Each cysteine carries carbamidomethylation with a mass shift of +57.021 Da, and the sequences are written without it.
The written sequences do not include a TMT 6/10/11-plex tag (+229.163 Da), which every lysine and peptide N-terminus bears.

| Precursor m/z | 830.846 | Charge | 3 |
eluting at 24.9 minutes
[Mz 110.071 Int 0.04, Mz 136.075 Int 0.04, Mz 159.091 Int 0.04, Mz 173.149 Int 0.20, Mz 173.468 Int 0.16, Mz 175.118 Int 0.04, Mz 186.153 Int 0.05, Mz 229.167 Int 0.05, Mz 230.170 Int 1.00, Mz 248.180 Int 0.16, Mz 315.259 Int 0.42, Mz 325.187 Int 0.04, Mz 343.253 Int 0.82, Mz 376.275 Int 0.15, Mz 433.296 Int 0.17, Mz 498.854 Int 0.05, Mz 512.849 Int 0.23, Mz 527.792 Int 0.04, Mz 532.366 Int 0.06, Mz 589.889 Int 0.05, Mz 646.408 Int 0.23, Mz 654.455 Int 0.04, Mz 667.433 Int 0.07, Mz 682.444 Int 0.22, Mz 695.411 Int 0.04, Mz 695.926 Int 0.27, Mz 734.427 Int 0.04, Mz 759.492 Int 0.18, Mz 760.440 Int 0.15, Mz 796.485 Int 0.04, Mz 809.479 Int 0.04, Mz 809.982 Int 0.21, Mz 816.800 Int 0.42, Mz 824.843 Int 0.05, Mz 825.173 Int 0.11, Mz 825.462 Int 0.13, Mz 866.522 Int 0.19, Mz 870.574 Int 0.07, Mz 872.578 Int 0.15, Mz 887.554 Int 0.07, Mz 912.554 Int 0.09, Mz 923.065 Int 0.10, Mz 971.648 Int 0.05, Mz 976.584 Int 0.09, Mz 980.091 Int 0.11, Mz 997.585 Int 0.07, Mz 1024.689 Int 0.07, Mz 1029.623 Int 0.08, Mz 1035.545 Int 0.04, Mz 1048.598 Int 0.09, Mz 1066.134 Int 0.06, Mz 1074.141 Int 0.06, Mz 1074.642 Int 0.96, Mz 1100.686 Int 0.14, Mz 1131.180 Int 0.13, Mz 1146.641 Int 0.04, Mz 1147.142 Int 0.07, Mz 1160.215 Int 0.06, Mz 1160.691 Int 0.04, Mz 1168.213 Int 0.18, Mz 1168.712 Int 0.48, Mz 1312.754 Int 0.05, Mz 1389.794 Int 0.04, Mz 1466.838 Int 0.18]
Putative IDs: no peptide assigned

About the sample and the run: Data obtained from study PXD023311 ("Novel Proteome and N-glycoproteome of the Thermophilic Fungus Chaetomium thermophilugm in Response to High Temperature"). The sample was obtained from Thermochaetoides thermophila. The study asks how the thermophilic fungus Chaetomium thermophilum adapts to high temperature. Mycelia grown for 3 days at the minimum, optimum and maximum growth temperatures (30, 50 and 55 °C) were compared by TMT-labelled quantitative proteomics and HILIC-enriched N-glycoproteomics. Sample conditions: strain: CGMCC 3.17990; material: mycelium; medium: CCM medium; time: 3 days growth; temperature: 30, 50 and 55 °C mixed in one TMT set; fraction: 15. Peptides were generated by digestion with trypsin. Note that the data were acquired on Q Exactive Plus with HCD fragmentation.